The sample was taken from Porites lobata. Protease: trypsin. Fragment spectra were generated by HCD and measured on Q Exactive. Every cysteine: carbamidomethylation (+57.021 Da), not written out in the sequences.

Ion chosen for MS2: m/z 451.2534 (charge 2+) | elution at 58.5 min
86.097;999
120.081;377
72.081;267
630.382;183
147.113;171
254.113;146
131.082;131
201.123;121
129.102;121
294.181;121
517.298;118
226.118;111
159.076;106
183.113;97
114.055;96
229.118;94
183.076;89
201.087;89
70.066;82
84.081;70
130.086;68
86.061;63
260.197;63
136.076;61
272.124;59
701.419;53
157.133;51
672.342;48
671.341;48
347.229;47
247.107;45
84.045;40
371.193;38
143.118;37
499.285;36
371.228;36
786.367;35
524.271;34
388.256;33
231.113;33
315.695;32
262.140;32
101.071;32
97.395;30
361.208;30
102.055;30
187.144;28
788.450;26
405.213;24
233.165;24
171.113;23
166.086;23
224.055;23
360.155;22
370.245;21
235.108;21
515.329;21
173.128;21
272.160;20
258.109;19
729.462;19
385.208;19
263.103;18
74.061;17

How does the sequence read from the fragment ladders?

The precursor has m/z 451.2534 and charge 2+, which gives a neutral mass of 900.492 Da.

The y series is read from the C-terminus and starts from water plus a proton (19.018):
y1 147.113: +128.095 = K
y2 260.197: +113.084 = L/I
y3 388.256: +128.059 = Q
y4 517.298: +129.042 = E
y5 630.382: +113.084 = L/I
y6 701.419: +71.037 = A
y7 788.450: +87.031 = S
Final y -> MH+: 113.05 = A with the terminal +42.01

b series from the N-terminal end, starting value H+ (1.007):
b1 114.055: +113.048 = A with the terminal +42.01
b2 201.087: +87.032 = S
b3 272.124: +71.037 = A
b4 385.208: +113.084 = L/I

(ac)-ASALEQLK is the matched peptide, and its calculated mass is 900.492 Da. These steps cannot tell L from I.

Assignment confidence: 99%
Identified fragments:
* 84.045 = imm. E-H2O
* 84.081 = imm. K-NH3
* 86.061 = a1
* 86.097 = imm. L/I
* 101.071 = imm. Q
* 102.055 = imm. E
* 114.055 = b1
* 129.102 = y1-H2O
* 130.086 = y1-NH3
* 131.082 = int(SA-CO)
* 147.113 = y1
* 159.076 = int(SA)
* 183.076 = b2-H2O
* 201.087 = b2
* 254.113 = b3-H2O
* 258.109 = int(EQ)
* 260.197 = y2
* 272.124 = b3
* 272.160 = int(SAL)
* 315.695 = y5 2+
* 370.245 = y3-H2O
* 371.193 = int(LEQ)
* 371.228 = y3-NH3
* 385.208 = b4
* 388.256 = y3
* 499.285 = y4-H2O
* 517.298 = y4
* 630.382 = y5
* 701.419 = y6
* 788.450 = y7